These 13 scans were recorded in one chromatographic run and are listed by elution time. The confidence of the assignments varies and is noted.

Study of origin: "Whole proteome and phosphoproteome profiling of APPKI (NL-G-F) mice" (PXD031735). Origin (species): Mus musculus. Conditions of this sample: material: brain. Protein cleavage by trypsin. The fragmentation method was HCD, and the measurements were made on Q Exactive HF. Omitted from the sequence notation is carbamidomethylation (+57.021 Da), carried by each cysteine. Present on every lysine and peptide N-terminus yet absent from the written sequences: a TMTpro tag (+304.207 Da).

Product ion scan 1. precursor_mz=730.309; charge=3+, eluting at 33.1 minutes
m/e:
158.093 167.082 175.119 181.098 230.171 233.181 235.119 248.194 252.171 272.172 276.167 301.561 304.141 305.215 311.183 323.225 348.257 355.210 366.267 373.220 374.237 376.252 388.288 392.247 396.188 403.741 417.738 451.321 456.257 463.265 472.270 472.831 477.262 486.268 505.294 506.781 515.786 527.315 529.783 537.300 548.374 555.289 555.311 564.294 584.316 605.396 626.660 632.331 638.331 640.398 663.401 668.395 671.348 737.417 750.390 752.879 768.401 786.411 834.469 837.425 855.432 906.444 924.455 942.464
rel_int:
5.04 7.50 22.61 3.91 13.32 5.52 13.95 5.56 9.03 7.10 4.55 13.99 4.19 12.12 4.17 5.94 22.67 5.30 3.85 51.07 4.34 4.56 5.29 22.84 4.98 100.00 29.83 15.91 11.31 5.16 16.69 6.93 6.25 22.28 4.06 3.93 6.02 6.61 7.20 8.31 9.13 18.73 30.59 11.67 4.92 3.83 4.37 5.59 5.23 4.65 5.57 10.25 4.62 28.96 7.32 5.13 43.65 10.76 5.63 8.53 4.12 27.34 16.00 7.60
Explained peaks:
* 175.119 = y1
* 276.167 = y2
* 373.220 = y3
* 392.247 = b1
* 555.311 = b2
* 668.395 = b3
* 158.093 = y1-NH3
* 355.210 = y3-H2O
* 456.257 = y4-H3PO4
* 584.316 = y5-H3PO4
* 671.348 = y6-H3PO4
* 768.401 = y7-H3PO4
* 537.300 = b2-H2O
* 737.417 = b4-H3PO4
* 834.469 = b5-H3PO4
* 486.268 = b6-H3PO4++
* 529.783 = b7-H3PO4++
* 527.315 = a2
* 640.398 = a3
* 305.215 = intact tag
Peptide matches:
- SYIS(ph)PHSS(ph)PSQT(ph)PTR	0.55
- SYIS(ph)PHS(ph)SPSQT(ph)PTR	0.40
Protein's organism: Mus musculus; Measured neutral mass: 2187.905 Da

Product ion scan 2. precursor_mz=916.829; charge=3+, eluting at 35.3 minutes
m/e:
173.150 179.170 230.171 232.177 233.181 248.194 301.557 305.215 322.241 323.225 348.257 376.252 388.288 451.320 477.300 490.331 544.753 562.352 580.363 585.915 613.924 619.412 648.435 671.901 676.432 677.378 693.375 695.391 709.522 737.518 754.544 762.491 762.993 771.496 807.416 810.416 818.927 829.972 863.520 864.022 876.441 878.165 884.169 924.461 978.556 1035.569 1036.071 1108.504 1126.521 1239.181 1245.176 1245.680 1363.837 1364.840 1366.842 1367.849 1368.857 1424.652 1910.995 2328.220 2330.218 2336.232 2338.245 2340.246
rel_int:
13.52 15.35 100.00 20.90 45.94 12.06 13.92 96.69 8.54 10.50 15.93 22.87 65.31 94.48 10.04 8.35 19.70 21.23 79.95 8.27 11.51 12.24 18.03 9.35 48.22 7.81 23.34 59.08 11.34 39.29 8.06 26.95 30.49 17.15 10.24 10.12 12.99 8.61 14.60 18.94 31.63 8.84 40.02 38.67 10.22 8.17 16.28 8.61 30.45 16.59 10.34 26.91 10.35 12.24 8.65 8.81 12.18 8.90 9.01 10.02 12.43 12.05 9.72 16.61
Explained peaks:
* 451.320 = y1
* 580.363 = y2
* 695.391 = y3
* 810.416 = y4
* 924.461 = y5
* 1126.521 = y7
* 737.518 = b1
* 613.924 = b3++
* 562.352 = y2-H2O
* 677.378 = y3-H2O
* 1108.504 = y7-H2O
* 648.435 = b4-H3PO4++
* 762.491 = b6-H3PO4++
* 863.520 = b8-H3PO4++
* 1035.569 = b11-H3PO4++
* 709.522 = a1
* 305.215 = intact tag
* 762.993 = b6-H3PO4++ 13C
* 864.022 = b8-H3PO4++ 13C
* 1036.071 = b11-H3PO4++ 13C
Peptide matches:
- KKGS(ph)LDSDNDDEK isolated at M+1	0.99
Matched intensity: 44%; Protein's organism: Mus musculus; Measured neutral mass: 2747.465 Da (M+1 peak); Order taken from the database: K2-G3, S4-D6, S7-D8

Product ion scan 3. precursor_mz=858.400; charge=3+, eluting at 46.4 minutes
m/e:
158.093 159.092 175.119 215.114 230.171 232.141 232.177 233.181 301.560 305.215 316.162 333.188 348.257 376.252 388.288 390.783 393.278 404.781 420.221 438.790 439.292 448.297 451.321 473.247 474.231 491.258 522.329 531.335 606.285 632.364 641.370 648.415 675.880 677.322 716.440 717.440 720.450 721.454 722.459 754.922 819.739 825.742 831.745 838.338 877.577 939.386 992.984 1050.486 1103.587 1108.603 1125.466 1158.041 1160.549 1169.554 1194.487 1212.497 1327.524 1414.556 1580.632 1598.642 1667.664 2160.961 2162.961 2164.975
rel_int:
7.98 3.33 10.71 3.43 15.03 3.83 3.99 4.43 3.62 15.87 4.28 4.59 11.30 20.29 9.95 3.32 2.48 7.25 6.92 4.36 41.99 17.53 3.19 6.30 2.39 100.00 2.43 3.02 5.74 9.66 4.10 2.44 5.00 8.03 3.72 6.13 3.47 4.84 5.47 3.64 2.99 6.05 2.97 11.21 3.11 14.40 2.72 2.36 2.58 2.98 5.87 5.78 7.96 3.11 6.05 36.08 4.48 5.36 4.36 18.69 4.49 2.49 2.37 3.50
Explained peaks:
* 175.119 = y1
* 232.141 = y2
* 333.188 = y3
* 420.221 = y4
* 491.258 = y5
* 606.285 = y6
* 677.322 = y7
* 376.252 = b1
* 404.781 = b2++
* 158.093 = y1-NH3
* 215.114 = y2-NH3
* 316.162 = y3-NH3
* 473.247 = y5-H2O
* 474.231 = y5-NH3
* 1194.487 = y11-NH3
* 1580.632 = y15-NH3
* 877.577 = b3-H3PO4
* 439.292 = b3-H3PO4++
* 531.335 = b5-H3PO4++
* 632.364 = b7-H3PO4++
* 675.880 = b8-H3PO4++
* 348.257 = a1
* 159.092 = immonium W
* 305.215 = intact tag
Peptide matches:
- AKS(ph)PSSDSWTCADASTGR isolated at M+1	0.75
- AKSPS(ph)SDSWTCADASTGR isolated at M+1	0.10
Protein's organism: Mus musculus; Measured neutral mass: 2572.178 Da (M+1 peak)

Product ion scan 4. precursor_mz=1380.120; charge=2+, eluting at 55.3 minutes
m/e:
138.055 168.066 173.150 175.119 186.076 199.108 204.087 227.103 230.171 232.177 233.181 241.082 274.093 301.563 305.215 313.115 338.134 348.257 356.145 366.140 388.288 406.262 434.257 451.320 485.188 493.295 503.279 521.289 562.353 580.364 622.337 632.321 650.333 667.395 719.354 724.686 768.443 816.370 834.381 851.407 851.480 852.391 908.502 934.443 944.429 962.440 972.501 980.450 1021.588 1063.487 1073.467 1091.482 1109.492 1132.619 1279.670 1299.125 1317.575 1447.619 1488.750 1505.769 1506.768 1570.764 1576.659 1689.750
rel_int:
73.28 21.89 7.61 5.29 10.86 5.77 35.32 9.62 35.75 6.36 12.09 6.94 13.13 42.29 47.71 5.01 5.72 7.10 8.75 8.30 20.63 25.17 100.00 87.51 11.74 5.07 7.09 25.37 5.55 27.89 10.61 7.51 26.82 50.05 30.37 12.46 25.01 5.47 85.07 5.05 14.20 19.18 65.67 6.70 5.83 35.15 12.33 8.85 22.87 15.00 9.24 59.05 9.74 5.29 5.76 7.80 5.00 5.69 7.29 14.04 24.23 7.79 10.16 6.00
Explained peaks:
* 451.320 = y1
* 580.364 = y2
* 667.395 = y3
* 768.443 = y4
* 972.501 = y6
* 434.257 = b1
* 521.289 = b2
* 650.333 = b3
* 562.353 = y2-H2O
* 851.480 = y5-CH4SO
* 908.502 = y6-CH4SO
* 1021.588 = y7-CH4SO
* 1279.670 = y9-CH4SO
* 1505.769 = y11-CH4SO
* 503.279 = b2-H2O
* 632.321 = b3-H2O
* 719.354 = b4-H3PO4
* 834.381 = b5-H3PO4
* 962.440 = b6-H3PO4
* 1091.482 = b7-H3PO4
* 1317.575 = b9-H3PO4
* 406.262 = a1
* 493.295 = a2
* 622.337 = a3
* 199.108 = int(EP-CO)
* 227.103 = int(EP)
* 338.134 = int(EPE-H2O)
* 356.145 = int(EPE)
* 485.188 = int(EPEE)
* 305.215 = intact tag
* 1506.768 = y11-CH4SO 13C
Peptide matches:
- ESES(ph)DQEPEEEIGM(ox)TSEK isolated at M+1	0.95
Matched intensity: 65%; Protein's organism: Mus musculus; Measured neutral mass: 2758.225 Da (M+1 peak); Order taken from the database: S4-I12, G13-M14

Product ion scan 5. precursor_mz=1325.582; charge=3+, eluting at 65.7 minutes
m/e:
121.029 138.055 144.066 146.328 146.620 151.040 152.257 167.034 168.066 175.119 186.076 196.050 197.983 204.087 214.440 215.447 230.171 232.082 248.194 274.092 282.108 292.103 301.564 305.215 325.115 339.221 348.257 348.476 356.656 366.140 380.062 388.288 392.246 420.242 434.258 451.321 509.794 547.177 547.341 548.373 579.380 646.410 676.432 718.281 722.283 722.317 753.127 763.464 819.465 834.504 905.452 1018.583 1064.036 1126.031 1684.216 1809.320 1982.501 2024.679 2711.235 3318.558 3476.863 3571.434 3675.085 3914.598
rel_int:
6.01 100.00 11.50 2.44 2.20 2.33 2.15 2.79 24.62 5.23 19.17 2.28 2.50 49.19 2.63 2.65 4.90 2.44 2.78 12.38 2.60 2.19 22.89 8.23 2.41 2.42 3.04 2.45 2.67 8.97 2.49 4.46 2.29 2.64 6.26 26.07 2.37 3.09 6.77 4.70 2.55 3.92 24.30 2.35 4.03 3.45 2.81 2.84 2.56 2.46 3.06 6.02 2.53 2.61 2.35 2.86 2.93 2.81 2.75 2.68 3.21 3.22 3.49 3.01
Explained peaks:
* 451.321 = y1
* 579.380 = y2
* 676.432 = y3
* 763.464 = y4
* 834.504 = y5
* 1018.583 = y7
* 509.794 = y7++
* 434.258 = b1
* 547.341 = b2
* 646.410 = b3
* 305.215 = intact tag
Peptide matches:
- ELVGDT(ph)GSQEGDNEQPSGS(ph)ETEEDPSASPQK isolated at M+2	0.10
- ELVGDT(ph)GSQEGDNEQPSGSET(ph)EEDPSASPQK isolated at M+2	0.10
- ELVGDT(ph)GSQEGDNEQPS(ph)GSETEEDPSASPQK isolated at M+2	0.10
- ELVGDTGS(ph)QEGDNEQPSGS(ph)ETEEDPSASPQK isolated at M+2	0.10
- none of these	0.60
Measured neutral mass: 3973.724 Da (M+2 peak)

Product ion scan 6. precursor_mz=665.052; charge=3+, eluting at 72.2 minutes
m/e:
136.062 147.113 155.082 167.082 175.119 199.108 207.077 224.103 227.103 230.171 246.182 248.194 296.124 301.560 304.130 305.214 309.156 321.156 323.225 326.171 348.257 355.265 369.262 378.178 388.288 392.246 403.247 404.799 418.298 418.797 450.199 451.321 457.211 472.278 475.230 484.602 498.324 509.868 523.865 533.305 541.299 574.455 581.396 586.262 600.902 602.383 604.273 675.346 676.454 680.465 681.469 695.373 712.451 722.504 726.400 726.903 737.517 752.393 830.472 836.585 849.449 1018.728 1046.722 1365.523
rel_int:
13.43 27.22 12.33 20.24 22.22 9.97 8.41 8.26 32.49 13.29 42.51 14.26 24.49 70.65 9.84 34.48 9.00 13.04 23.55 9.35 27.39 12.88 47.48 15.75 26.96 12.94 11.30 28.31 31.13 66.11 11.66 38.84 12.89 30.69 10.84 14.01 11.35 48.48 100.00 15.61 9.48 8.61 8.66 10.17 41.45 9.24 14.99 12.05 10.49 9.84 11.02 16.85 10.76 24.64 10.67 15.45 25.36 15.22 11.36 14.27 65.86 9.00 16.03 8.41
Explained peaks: none made
Peptide matches: not identified
Measured neutral mass: 1992.134 Da

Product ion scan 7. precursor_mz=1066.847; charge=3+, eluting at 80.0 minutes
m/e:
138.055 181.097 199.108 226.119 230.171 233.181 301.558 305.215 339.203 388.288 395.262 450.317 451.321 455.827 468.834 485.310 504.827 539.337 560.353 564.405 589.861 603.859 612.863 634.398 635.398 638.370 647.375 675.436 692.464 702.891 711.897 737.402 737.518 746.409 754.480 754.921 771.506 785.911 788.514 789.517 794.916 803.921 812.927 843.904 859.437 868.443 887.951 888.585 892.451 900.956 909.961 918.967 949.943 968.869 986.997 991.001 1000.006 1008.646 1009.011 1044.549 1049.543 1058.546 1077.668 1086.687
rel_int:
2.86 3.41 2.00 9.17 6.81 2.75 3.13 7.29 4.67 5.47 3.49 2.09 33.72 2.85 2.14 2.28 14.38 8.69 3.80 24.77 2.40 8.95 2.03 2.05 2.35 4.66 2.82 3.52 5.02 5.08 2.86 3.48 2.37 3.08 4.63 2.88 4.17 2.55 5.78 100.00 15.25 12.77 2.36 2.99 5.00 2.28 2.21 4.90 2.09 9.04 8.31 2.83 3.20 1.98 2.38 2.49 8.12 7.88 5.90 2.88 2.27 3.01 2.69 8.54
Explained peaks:
* 451.321 = y1
* 564.405 = y2
* 692.464 = y3
* 789.517 = y4
* 395.262 = y4++
* 888.585 = y5
* 1086.687 = y7
* 737.518 = b1
* 1008.646 = b3
* 504.827 = b3++
* 675.436 = y3-NH3
* 771.506 = y4-H2O
* 1077.668 = b4-H3PO4
* 539.337 = b4-H3PO4++
* 603.859 = b5-H3PO4++
* 647.375 = b6-H3PO4++
* 711.897 = b7-H3PO4++
* 181.097 = int(PT-H2O)
* 199.108 = int(PT)
* 226.119 = int(PQ)
* 339.203 = int(PQL)
* 305.215 = intact tag
Peptide matches:
- KRDS(ph)ESES(ph)DET(ph)PTVPQLK	0.80
- KRDS(ph)ESESDET(ph)PT(ph)VPQLK	0.15
Protein's organism: Mus musculus; Measured neutral mass: 3197.519 Da

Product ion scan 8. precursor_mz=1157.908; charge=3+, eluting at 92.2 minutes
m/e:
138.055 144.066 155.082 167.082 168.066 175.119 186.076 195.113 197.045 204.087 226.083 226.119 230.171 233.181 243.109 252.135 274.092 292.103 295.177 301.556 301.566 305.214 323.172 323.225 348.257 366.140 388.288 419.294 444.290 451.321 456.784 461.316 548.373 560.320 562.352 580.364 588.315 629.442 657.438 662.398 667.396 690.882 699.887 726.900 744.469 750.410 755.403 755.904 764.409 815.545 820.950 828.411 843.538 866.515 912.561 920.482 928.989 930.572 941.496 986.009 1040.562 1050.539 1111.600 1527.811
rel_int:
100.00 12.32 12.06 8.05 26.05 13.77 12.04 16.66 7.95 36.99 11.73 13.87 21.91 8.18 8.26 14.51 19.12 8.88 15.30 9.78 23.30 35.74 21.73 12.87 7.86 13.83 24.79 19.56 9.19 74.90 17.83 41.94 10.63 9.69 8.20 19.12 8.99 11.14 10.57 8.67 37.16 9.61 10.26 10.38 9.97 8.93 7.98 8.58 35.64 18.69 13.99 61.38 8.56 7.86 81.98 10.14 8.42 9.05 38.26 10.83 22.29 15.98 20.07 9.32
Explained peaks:
* 451.321 = y1
* 580.364 = y2
* 667.396 = y3
* 461.316 = b1
* 657.438 = b3
* 744.469 = b4
* 843.538 = b5
* 562.352 = y2-H2O
* 912.561 = b6-H3PO4
* 456.784 = b6-H3PO4++
* 699.887 = b11-H3PO4++
* 1527.811 = b12-H3PO4
* 764.409 = b12-H3PO4++
* 820.950 = b13-H3PO4++
* 928.989 = b15-H3PO4++
* 986.009 = b16-H3PO4++
* 629.442 = a3
* 815.545 = a5
* 305.214 = intact tag
Peptide matches:
- RPVSVS(ph)PSSSQEISENQYAVICSEK isolated at M+2	0.85
- RPVSVSPSSS(ph)QEISENQYAVICSEK isolated at M+2	0.05
- RPVSVSPSS(ph)SQEISENQYAVICSEK isolated at M+2	0.05
Matched intensity: 37%; Protein's organism: Mus musculus; Measured neutral mass: 3470.702 Da (M+2 peak); Order taken from the database: P2-V3, S6-C22

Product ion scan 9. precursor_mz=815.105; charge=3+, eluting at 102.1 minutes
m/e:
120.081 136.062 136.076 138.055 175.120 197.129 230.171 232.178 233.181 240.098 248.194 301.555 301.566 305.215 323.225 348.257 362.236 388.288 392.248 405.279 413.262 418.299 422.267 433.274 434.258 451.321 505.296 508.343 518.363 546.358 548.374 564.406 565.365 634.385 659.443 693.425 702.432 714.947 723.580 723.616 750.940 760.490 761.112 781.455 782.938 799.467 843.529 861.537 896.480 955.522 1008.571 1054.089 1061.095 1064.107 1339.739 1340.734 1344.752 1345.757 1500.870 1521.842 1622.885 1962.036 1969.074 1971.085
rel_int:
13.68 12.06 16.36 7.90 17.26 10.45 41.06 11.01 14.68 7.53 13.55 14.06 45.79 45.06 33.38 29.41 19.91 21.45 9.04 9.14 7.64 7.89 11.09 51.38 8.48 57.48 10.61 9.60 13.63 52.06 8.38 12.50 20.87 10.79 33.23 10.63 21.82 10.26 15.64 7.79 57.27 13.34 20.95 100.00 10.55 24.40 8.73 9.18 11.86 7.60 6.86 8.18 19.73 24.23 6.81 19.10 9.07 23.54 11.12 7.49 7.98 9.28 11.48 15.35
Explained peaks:
* 451.321 = y1
* 508.343 = y2
* 565.365 = y3
* 799.467 = y5
* 362.236 = b1
* 433.274 = b2
* 546.358 = b3
* 659.443 = b4
* 760.490 = b5
* 861.537 = b6
* 1008.571 = b7
* 634.385 = y4-H2O
* 781.455 = y5-H2O
* 896.480 = y6-H2O
* 843.529 = b6-H2O
* 405.279 = a2
* 518.363 = a3
* 120.081 = immonium F
* 305.215 = intact tag
Peptide matches:
- GAILTTM(ox)LAT(ph)RN(deam)FSGGK	0.55
- GAILTTM(ox)LAT(ph)RNFSGGK isolated at M+1	0.30
- none of these	0.15
Protein's organism: Mus musculus; Measured neutral mass: 2442.293 Da

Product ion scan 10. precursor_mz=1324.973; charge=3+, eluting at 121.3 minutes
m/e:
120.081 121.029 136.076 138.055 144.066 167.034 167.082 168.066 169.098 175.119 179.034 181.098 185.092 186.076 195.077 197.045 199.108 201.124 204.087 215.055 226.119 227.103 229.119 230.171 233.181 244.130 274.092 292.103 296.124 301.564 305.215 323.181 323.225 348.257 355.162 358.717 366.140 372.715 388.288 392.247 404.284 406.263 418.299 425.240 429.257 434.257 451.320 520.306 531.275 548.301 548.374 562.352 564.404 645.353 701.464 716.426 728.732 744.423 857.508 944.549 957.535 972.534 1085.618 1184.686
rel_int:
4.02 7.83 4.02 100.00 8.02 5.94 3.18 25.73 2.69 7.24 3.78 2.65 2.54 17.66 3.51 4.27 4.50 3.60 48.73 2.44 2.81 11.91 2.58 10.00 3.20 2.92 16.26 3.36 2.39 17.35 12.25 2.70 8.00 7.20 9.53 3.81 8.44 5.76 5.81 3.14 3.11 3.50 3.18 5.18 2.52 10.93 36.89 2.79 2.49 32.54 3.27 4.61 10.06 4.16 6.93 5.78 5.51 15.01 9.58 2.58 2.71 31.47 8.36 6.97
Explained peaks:
* 451.320 = y1
* 564.404 = y2
* 701.464 = y3
* 944.549 = y5
* 434.257 = b1
* 548.301 = b2
* 645.353 = b3
* 744.423 = b4
* 857.508 = b5
* 972.534 = b6
* 1085.618 = b7
* 1184.686 = b8
* 531.275 = b2-NH3
* 406.263 = a1
* 520.306 = a2
* 716.426 = a4
* 355.162 = int(PEQ)
* 425.240 = int(PVLD)
* 120.081 = immonium F
* 305.215 = intact tag
Peptide matches:
- ENPVLDIVS(ph)N(deam)PEQSAVEQGDSNSSFNEHLK	0.15
- ENPVLDIVS(ph)NPEQSAVEQGDSN(deam)SSFNEHLK	0.15
- ENPVLDIVSNPEQSAVEQGDS(ph)NSSFNEHLK isolated at M+1	0.10
- ENPVLDIVS(ph)NPEQSAVEQGDSNSSFNEHLK isolated at M+1	0.10
- none of these	0.50
Measured neutral mass: 3971.897 Da

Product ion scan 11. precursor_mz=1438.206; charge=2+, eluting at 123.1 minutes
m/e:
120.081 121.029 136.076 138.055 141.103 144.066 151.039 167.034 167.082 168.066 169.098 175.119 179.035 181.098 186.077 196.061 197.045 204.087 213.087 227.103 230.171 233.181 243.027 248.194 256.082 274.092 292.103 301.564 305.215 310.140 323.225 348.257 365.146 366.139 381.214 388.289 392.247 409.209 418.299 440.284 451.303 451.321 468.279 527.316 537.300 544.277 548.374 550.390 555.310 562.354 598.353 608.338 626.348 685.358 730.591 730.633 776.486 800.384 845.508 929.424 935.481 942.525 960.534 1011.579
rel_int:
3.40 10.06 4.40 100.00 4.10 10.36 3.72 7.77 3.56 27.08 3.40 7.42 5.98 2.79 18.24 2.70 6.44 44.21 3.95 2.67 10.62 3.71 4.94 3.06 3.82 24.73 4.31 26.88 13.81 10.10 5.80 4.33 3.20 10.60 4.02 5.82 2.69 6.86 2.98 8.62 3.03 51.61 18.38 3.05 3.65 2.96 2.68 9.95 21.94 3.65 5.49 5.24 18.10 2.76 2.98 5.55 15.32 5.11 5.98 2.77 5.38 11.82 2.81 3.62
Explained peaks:
* 451.321 = y1
* 550.390 = y2
* 776.486 = y4
* 685.358 = y9++
* 468.279 = b1
* 555.310 = b2
* 626.348 = b3
* 935.481 = b6
* 845.508 = y5-H3PO4
* 537.300 = b2-H2O
* 608.338 = b3-H2O
* 440.284 = a1
* 527.316 = a2
* 598.353 = a3
* 310.140 = int(PPD)
* 409.209 = int(PPDV)
* 136.076 = immonium Y
* 305.215 = intact tag
Peptide matches:
- YSAPPDVY(ph)LDEIPSS(ph)PEVK isolated at M+1	0.45
- YSAPPDVYLDEIPS(ph)S(ph)PEVK isolated at M+1	0.25
- none of these	0.30
Measured neutral mass: 2874.397 Da (M+1 peak)

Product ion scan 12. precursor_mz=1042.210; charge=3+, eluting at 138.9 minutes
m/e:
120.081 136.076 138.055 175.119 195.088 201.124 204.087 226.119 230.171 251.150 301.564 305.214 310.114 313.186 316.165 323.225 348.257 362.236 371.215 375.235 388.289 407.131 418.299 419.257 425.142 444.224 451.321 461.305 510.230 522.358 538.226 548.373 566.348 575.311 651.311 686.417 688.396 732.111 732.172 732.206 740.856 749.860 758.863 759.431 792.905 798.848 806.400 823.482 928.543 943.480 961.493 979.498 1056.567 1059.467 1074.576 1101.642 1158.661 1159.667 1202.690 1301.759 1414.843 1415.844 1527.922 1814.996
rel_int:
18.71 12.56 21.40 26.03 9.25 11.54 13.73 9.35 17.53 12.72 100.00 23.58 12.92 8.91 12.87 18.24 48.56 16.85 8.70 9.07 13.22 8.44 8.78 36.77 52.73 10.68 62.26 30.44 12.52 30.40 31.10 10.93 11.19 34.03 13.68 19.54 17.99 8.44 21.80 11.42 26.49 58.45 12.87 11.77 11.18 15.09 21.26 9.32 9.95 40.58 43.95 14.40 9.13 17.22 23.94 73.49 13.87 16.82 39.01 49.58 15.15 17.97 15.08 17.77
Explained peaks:
* 175.119 = y1
* 375.235 = y3
* 1101.642 = y10
* 1202.690 = y11
* 1301.759 = y12
* 1414.843 = y13
* 1527.922 = y14
* 1814.996 = y17
* 419.257 = b1
* 1059.467 = b7
* 798.848 = b12++
* 575.311 = b3-H3PO4
* 688.396 = b4-H3PO4
* 759.431 = b5-H3PO4
* 961.493 = b7-H3PO4
* 1074.576 = b8-H3PO4
* 749.860 = b12-H3PO4++
* 806.400 = b13-H3PO4++
* 310.114 = int(HGD)
* 316.165 = int(PFA)
* 425.142 = int(HGDD)
* 444.224 = int(PFAQ)
* 120.081 = immonium F
* 305.214 = intact tag
* 1415.844 = y13 13C
Peptide matches:
- NSS(ph)IASDIHGDDLIVTPFAQVLASLR isolated at M+1	0.70
- NS(ph)SIASDIHGDDLIVTPFAQVLASLR isolated at M+1	0.30
Protein's organism: Mus musculus; Measured neutral mass: 3123.608 Da (M+1 peak)

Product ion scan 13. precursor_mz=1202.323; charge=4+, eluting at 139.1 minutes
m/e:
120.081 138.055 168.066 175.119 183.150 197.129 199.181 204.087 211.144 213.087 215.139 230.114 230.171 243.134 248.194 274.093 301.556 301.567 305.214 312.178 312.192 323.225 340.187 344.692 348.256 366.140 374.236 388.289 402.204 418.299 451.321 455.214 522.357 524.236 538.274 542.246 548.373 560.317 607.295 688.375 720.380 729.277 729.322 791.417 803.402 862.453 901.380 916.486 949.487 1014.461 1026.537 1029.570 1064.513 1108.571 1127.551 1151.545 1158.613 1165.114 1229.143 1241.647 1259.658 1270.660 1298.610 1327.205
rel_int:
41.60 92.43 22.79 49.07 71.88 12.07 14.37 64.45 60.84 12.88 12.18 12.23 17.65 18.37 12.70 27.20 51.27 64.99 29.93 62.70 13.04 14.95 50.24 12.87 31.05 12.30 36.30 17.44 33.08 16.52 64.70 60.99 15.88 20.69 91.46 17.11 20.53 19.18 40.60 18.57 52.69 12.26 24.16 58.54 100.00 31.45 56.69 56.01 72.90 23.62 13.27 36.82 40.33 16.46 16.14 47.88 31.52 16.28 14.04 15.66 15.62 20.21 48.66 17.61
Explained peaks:
* 175.119 = y1
* 312.178 = y2
* 538.274 = y4
* 524.236 = y9++
* 901.380 = b4
* 1014.461 = b5
* 1127.551 = b6
* 607.295 = y5-H3PO4
* 720.380 = y6-H3PO4
* 791.417 = y7-H3PO4
* 862.453 = y8-H3PO4
* 949.487 = y9-H3PO4
* 1064.513 = y10-H3PO4
* 1151.545 = y11-H3PO4
* 1298.610 = y12-H3PO4
* 560.317 = b2-H3PO4
* 688.375 = b3-H3PO4
* 803.402 = b4-H3PO4
* 916.486 = b5-H3PO4
* 1029.570 = b6-H3PO4
* 1158.613 = b7-H3PO4
* 1259.658 = b8-H3PO4
* 1026.537 = b16-H3PO4++
* 183.150 = int(PL-CO)
* 197.129 = int(LT-H2O)
* 211.144 = int(PL)
* 215.139 = int(LT)
* 230.114 = int(QT)
* 243.134 = int(IE)
* 312.192 = int(TPL)
* 340.187 = int(PLE)
* 455.214 = int(PLED)
* 542.246 = int(PLEDS)
* 120.081 = immonium F
* 305.214 = intact tag
Peptide matches:
- S(ph)WQDLIETPLTSSGLHYLQTLPLEDSVFSDSAAIS(ph)PEHR isolated at M+2	0.60
- S(ph)WQDLIETPLTSSGLHYLQ(deam)TLPLEDSVFSDSAAIS(ph)PEHR isolated at M+1	0.40
Protein's organism: Mus musculus; Measured neutral mass: 4805.263 Da (M+2 peak)